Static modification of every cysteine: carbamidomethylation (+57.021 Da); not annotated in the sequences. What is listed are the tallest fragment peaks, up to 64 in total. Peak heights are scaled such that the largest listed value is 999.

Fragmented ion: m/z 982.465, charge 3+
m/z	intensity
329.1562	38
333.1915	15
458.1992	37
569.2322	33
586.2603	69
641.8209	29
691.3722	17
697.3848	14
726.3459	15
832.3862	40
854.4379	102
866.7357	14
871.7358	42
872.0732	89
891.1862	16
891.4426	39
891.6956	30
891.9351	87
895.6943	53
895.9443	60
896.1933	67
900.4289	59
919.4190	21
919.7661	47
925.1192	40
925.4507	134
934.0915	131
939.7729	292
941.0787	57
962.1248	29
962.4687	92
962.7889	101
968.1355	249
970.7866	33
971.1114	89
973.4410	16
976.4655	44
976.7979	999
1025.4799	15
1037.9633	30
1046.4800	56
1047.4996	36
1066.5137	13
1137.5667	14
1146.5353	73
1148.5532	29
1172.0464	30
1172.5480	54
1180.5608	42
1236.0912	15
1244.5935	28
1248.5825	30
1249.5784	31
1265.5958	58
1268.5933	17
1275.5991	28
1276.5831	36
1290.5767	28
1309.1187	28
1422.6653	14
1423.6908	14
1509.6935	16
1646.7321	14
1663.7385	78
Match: [+43.0058]-EREQPPRFAQPGSFEYEYAMRWK
Probability: 99%
Other possibilities: nothing close
Elemental formula: C133H189N37O38S; Cleavages seen: 12 of 22
Peak annotations: b2 329.1562; y2 333.1915; b3 458.1992; b4-NH3 569.2322; b4 586.2603; b10^2 641.8209; y5 691.3722; y13^2 832.3862; y6 854.4379; b15^2 900.4289; y22^3 925.1192; b16-NH3^2 973.4410; prec-H2O^3 976.4655; prec-NH3^3 976.7979; b17-NH3^2 1037.9633; b17^2 1046.4800; b8-NH3 1066.5137; y8 1146.5353; y19-NH3^2 1172.0464; y19-NH3^2 M+1 1172.5480; y19^2 1180.5608; y20-NH3^2 1236.0912; y20^2 1244.5935; b10-NH3 1265.5958; y9 1275.5991; y21^2 1309.1187; y10 1422.6653; y11 1509.6935; y13-NH3 1646.7321; y13 1663.7385

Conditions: Sample from Homo sapiens. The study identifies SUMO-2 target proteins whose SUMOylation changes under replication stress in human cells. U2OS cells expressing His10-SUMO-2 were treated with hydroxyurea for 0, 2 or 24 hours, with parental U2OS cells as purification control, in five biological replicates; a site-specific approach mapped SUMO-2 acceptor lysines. The sample: strain: U2OS; treatment: hydroxyurea; time: 24 h; extract: His10-SUMO-2 conjugate purification (denaturing). The proteins had been digested by trypsin. Fragmentation technique: HCD.